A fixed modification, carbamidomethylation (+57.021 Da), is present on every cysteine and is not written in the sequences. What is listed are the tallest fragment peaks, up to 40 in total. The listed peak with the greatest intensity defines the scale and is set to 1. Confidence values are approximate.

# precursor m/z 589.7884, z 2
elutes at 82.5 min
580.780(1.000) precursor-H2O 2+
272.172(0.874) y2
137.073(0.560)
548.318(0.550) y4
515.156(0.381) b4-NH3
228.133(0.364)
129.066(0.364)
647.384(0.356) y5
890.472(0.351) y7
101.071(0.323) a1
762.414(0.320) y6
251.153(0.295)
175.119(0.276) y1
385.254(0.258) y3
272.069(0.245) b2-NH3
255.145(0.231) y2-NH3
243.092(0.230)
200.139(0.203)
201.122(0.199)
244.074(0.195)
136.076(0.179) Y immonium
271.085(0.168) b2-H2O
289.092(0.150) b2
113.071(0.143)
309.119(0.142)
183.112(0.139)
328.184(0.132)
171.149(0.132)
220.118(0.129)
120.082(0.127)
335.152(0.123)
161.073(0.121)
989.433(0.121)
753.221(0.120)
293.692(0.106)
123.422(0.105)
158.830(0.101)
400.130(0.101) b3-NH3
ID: QCQDVYIPR (0.99)
Calculated monoisotopic mass: 1177.5550 Da; Matched intensity: 58%; Cleavages seen: 7 of 8; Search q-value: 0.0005; Peptide ends: one end was not made by the enzyme; Residues whose order the peaks leave open: Q1-C2

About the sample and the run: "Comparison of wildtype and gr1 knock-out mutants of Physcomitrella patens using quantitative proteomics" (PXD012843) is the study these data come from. The biological source of the sample is Physcomitrium patens. Sample details: material: protonema; treatment: low light; mixed genotypes: wild type background (plastid roGFP2 sensor line) and gr1 knockout. The proteins were cleaved with trypsin. Peptides were fragmented with HCD and the spectra were recorded on Q Exactive.